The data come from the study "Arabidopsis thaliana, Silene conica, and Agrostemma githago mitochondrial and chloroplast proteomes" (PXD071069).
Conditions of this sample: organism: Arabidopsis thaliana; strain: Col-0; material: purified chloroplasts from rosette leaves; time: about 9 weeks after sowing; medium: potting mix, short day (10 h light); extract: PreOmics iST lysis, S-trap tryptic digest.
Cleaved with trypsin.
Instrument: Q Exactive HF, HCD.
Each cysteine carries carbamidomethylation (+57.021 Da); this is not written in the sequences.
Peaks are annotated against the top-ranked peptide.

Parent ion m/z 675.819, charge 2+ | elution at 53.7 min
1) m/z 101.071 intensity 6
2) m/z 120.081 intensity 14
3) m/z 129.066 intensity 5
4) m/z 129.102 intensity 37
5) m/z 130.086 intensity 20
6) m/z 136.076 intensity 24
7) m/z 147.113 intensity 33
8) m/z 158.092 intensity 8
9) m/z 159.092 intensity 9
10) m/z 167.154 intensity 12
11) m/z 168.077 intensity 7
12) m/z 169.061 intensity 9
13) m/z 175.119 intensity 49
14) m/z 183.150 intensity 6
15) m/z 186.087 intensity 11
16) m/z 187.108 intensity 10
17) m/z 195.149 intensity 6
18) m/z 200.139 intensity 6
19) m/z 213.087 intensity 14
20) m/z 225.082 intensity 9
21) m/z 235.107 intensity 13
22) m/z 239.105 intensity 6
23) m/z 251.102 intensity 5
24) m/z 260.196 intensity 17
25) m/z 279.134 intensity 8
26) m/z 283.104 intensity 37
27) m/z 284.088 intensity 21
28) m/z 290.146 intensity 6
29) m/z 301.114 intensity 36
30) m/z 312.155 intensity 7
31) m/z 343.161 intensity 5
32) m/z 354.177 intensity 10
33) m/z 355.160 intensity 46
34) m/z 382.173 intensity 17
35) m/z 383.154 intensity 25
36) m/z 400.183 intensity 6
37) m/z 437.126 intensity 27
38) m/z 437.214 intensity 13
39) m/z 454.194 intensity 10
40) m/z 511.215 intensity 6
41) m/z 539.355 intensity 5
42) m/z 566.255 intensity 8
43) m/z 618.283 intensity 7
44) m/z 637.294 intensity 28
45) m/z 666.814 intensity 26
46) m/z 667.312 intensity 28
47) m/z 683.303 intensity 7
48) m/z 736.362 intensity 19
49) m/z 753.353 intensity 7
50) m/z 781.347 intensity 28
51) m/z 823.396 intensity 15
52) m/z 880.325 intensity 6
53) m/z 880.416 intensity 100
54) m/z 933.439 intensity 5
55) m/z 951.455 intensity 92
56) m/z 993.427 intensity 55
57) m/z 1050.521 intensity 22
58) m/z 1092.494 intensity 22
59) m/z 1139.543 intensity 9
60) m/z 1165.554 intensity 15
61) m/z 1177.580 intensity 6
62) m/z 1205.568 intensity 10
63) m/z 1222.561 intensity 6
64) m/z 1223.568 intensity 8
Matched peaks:
175.119: y1
290.146: y2
437.214: y3
566.255: y4
637.294: y5
736.362: y6
823.396: y7
880.416: y8
951.455: y9
1050.521: y10
1165.554: y11
1222.561: y12
186.087: b2
301.114: b3
400.183: b4
933.439: y9-H2O
168.077: b2-H2O
169.061: b2-NH3
283.104: b3-H2O
284.088: b3-NH3
382.173: b4-H2O
383.154: b4-NH3
454.194: b5-NH3
511.215: b6-NH3
101.071: a1
158.092: a2
666.814: prec-H2O++
129.066: int. AG
187.108: int. SV
343.161: int. GDVA
120.081: imm F
667.312: prec-H2O++ 13C
1223.568: y12 13C
Top candidate: QGDVAGSVAEFDR
Est. probability: 0.99
Also possible: n/a
Elemental formula: C56H87N17O22 | Theoretical neutral mass: 1349.6212 Da | Matched intensity: 58% | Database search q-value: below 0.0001 | Observed mass: 1349.623 Da | Order taken from the database: none